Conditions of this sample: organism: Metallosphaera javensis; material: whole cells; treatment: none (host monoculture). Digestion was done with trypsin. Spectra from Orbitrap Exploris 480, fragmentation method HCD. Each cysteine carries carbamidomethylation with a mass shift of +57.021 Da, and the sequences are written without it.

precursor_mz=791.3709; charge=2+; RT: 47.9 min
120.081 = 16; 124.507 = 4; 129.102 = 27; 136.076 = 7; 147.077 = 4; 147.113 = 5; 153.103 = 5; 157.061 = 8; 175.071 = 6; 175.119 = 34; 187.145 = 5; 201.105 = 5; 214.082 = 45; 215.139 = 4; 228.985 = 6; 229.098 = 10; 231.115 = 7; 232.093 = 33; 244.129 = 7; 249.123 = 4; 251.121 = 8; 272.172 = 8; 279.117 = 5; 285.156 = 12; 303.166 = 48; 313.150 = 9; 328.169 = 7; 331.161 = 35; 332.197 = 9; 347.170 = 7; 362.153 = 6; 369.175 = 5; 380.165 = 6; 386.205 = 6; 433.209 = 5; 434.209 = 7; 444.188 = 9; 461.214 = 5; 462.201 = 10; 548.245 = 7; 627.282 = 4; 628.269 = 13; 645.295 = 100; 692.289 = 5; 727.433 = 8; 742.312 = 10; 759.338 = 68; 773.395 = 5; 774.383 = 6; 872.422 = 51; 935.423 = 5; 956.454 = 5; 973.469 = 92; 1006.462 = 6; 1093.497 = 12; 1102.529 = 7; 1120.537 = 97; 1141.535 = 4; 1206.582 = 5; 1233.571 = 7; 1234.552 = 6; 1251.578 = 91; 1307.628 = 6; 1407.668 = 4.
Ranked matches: {"SSGVMFTLNPSNGDR": 0.99}
Modified residues: none | Theoretical neutral mass: 1580.7253 Da | Mass error: +1.2 ppm | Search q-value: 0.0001 | Neutral mass: 1580.727 Da | Residues whose order the peaks leave open: G13-D14
Explained peaks: 120.081 F immonium; 147.077 a2; 157.061 b2-H2O; 175.071 b2; 175.119 y1; 187.145 int(TL-CO); 214.082 b3-H2O; 215.139 int(TL); 231.115 int(VM); 232.093 b3; 244.129 int(SGV); 249.123 int(FT); 251.121 int(MF-CO); 279.117 int(MF); 303.166 a4; 313.150 b4-H2O; 331.161 b4; 347.170 y3; 362.153 int(MFT-H2O); 380.165 int(MFT); 434.209 a5; 444.188 b5-H2O; 461.214 y4; 462.201 b5; 548.245 y5; 627.282 y6-H2O; 628.269 y6-NH3; 645.295 y6; 742.312 y7-NH3; 759.338 y7; 872.422 y8; 973.469 y9; 1102.529 y10-H2O; 1120.537 y10; 1233.571 y11-H2O; 1234.552 y11-NH3; 1251.578 y11; 1407.668 y13